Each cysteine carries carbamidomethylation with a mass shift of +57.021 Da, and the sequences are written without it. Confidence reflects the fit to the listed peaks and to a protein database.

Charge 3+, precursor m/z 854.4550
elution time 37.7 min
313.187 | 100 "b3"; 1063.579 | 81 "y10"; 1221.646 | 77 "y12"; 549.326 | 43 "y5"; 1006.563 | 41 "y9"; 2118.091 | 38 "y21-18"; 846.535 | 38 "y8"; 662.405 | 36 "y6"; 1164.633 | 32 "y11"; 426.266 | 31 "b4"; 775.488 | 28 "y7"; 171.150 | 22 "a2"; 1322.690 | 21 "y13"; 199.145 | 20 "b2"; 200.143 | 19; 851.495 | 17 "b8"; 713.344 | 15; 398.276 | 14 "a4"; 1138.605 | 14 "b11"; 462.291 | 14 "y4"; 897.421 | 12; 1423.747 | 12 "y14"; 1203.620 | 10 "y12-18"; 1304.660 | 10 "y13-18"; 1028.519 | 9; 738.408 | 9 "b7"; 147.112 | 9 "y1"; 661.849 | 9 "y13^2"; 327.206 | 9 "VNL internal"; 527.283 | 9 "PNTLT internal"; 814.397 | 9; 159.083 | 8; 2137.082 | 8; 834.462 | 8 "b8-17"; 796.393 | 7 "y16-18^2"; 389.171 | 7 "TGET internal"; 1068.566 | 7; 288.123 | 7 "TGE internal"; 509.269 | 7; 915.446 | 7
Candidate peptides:
1. VVNLPNTLTGETTGTGCALISTTLK - 99%
Mods: only the fixed ones
Molecular formula: C109H189N29O39S
Calculated mass: 2560.3418 Da
Precursor mass error: +0.5 ppm
Share of listed intensity explained: 88%
Bond coverage: 17 of 24
From protein: TEP1-F (Q8IT76)
Location: 1331-1355

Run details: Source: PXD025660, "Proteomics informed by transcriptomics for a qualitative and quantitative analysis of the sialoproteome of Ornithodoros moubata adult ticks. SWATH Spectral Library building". The sample was obtained from Ornithodoros moubata. Pilocarpine-stimulated saliva; in-solution trypsin digestion (DTT, iodoacetamide); pooled digest analysed by nanoLC C18, 45 min gradient, positive ESI on TripleTOF 6600+ in DDA mode (top 100) for spectral library. The sample: material: saliva; time: adult, newly moulted, 4 months old; treatment: pilocarpine-stimulated salivation. Proteins were cut into peptides with trypsin. Mass spectrometer used: TripleTOF 6600.